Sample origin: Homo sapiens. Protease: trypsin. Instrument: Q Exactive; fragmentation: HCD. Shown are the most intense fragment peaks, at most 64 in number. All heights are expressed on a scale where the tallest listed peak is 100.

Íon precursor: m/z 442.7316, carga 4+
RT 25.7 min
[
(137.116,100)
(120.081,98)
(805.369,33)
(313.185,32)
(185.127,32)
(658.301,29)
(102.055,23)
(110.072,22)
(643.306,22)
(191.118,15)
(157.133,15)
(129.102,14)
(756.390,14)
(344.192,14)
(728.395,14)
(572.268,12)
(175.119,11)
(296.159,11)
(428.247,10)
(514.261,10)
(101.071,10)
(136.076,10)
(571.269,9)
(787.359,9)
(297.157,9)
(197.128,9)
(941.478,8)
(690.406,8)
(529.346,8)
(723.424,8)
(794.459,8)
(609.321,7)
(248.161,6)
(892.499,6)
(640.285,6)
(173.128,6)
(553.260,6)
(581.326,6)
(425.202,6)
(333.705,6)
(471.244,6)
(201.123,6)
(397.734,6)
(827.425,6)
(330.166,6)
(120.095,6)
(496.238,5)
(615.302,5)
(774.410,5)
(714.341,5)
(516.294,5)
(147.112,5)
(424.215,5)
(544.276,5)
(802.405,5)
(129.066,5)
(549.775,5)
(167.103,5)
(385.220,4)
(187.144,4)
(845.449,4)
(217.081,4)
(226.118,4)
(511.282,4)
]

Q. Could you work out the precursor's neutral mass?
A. It is 1766.897 Da, since (m/z − 1.00728) × 4 gives that value.

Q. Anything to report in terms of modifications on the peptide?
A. Yes. What should be reported: a heavy SILAC label on R3, a heavy SILAC label on K8 and a heavy SILAC label on R14.

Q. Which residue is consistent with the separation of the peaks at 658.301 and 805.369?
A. The two peaks differ by 147.068; this matches phenylalanine (F), residue mass 147.068.

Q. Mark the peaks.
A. {"185.127": "y1 +R(+10.01)", "313.185": "y2 +Q", "571.269": "y4 +EE", "658.301": "y5 +S", "805.369": "y6 +F", "941.478": "y7 +K(+8.01)", "471.244": "y7^2+", "385.220": "b3 +AFR(+10.01)", "514.261": "b4 +E", "643.306": "b5 +E", "714.341": "b6 +A", "827.425": "b7 +I", "296.159": "y2-17", "424.215": "y3-18", "425.202": "y3-17", "553.260": "y4-18", "640.285": "y5-18", "787.359": "y6-18", "191.118": "a2", "217.081": "int. SE", "496.238": "int. R(+10.01)EEA", "572.268": "int. FR(+10.01)EE", "101.071": "imm Q", "102.055": "imm E", "120.081": "imm F"}

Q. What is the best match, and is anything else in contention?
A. AFR(+10.01)EEAIK(+8.01)FSEEQR(+10.01)
Est. probability: 99%

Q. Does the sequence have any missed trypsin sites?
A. None present.

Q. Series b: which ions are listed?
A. b3, b4, b5, b6 and b7.

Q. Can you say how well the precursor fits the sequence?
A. From the calculated m/z, 442.7309, an error of +1.5 ppm follows.